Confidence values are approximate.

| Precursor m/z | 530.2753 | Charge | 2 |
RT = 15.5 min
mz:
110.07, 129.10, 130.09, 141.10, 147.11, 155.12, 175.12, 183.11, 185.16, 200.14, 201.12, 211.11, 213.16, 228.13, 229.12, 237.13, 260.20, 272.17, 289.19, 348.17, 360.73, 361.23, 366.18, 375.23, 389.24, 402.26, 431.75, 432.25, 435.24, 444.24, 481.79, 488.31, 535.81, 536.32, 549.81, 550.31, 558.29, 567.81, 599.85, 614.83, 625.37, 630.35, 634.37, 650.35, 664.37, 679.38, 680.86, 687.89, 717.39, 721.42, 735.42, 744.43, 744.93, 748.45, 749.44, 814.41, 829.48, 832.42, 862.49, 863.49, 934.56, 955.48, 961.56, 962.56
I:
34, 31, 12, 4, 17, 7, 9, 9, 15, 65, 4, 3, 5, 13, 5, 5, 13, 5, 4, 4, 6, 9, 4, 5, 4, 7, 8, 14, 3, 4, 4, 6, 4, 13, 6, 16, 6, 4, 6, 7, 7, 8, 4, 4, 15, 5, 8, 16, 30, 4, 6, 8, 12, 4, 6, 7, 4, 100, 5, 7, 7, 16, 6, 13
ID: NIDSVEQVR, confident
PTMs: none
Calculated monoisotopic mass: 1058.5356 Da
Mass error: +0.4 ppm
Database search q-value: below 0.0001
Protein match: beta-N-acetylhexosaminidase (Amuc_2109, B2UPP0)
Protein positions: 35-43
Species: Akkermansia muciniphila
Observed mass: 1058.536 Da
Marked peaks: 832.42 = y7, 200.14 = a2, 717.39 = y6, 228.13 = b2, 175.12 = y1, 630.35 = y5, 814.41 = y7-H2O, 211.11 = b2-NH3
Probable co-eluting peptide: VILREHNVHVELK, charge 3, m/z 529.31; its peaks: 147.11 = y1, 213.16 = b2, 260.20 = y2, 389.24 = y3, 488.31 = y4, 625.37 = y5, 862.49 = b7, 961.56 = b8

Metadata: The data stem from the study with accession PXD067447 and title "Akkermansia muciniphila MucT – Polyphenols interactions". Source organism: Akkermansia muciniphila ATCC BAA-835. Experimental condition: strain: MucT (ATCC BAA-835); material: cells; medium: basal medium; treatment: vehicle control; time: 21 h. Digestion: trypsin. For these measurements the instrument was Orbitrap Exploris 480 and fragmentation was done by HCD.